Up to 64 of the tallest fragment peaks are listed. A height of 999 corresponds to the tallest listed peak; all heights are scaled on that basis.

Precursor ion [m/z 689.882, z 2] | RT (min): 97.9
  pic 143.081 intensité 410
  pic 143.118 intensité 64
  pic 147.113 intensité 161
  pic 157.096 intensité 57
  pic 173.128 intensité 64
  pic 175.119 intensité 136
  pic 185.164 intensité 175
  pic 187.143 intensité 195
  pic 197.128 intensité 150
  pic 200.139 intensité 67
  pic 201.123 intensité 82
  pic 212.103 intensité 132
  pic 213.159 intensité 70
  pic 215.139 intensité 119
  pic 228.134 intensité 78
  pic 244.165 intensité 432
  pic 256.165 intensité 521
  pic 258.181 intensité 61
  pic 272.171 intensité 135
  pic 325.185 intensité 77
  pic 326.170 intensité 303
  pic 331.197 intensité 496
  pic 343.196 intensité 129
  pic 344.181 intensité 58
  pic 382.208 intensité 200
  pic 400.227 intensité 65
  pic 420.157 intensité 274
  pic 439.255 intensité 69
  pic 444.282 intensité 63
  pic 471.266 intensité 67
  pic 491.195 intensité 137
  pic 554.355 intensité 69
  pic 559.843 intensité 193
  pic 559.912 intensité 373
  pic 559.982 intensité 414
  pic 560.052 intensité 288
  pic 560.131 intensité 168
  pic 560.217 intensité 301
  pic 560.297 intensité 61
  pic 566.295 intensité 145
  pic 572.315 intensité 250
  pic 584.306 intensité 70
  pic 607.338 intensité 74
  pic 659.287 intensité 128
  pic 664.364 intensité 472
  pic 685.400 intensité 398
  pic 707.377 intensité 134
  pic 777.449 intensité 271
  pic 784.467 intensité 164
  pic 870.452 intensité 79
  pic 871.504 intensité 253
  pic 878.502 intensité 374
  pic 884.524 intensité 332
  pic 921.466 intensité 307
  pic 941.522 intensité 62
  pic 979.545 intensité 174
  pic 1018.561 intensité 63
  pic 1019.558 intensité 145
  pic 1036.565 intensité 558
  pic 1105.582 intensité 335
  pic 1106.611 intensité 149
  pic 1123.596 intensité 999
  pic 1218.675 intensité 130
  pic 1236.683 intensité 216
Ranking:
#1 [+43.0058]-VISGTTLGYLSPK, firm
Intensity explained: 52% | Species: Homo sapiens | Stretches of unproven order: none
Fragment matches: 147.11: y1, 244.17: y2, 331.20: y3, 444.28: y4, 607.34: y5, 664.36: y6, 777.45: y7, 878.50: y8, 979.55: y9, 1036.57: y10, 1123.60: y11, 1236.68: y12, 143.08: b1, 256.17: b2, 343.20: b3, 1018.56: y10-H2O, 1105.58: y11-H2O, 1218.68: y12-H2O, 325.19: b3-H2O, 382.21: b4-H2O, 584.31: b6-H2O, 173.13: IS-CO internal, 187.14: TL-CO internal, 197.13: TL-H2O internal, 201.12: IS internal, 215.14: TL internal

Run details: Sample: Homo sapiens. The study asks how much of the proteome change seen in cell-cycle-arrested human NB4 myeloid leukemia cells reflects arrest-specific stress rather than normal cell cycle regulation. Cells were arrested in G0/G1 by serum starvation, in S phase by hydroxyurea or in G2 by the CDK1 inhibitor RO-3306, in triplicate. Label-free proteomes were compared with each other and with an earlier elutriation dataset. Sample details: strain: NB4; material: cells; medium: RPMI-1640; method: label-free nanoLC-MS/MS, Q Exactive, Top10 HCD. Protease used: trypsin. Peptide fragmentation: HCD.